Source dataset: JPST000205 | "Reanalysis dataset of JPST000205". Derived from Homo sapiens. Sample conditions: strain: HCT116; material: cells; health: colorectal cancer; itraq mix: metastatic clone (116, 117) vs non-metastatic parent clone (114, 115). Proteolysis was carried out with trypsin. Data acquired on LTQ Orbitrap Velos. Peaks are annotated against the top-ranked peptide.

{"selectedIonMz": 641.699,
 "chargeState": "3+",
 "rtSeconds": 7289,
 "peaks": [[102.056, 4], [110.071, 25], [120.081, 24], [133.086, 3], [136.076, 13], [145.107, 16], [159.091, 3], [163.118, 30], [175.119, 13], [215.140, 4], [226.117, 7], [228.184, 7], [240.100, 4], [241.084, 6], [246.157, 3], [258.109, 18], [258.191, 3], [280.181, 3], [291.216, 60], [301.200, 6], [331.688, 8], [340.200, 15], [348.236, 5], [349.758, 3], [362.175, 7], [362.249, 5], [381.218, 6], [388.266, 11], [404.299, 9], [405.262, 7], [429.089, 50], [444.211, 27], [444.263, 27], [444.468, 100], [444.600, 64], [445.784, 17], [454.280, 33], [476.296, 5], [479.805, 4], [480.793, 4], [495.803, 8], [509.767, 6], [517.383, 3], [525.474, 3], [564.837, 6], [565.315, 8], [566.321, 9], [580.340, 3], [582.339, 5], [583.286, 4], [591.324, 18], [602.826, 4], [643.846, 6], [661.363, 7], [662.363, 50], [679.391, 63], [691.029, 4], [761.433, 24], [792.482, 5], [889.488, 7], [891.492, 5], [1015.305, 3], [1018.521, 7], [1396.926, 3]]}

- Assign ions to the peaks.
  imm E at 102.056 | imm F at 120.081 | imm Y at 136.076 | ADA internal at 258.109 | b1 at 258.191 | y1 at 291.216 | y4-NH3++ at 331.688 | y4++ at 340.200 | b2 at 405.262 | y2 at 454.280 | b3 at 476.296 | y3-NH3 at 565.315 | y3 at 582.339 | b4 at 591.324 | b5 at 662.363 | y4 at 679.391 | b6 at 761.433 | y5 at 792.482 | b7 at 889.488 | b8 at 1018.521

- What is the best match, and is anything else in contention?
  (itraq4)-LFADAVQELLPQYK(itraq4)
Probability: 99%

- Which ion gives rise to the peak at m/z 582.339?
  Ion y3 is the peak at m/z 582.339: the last 3 residues (QYK), charge 1+.

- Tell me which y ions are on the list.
  y1, y2, y3, y4 and y5.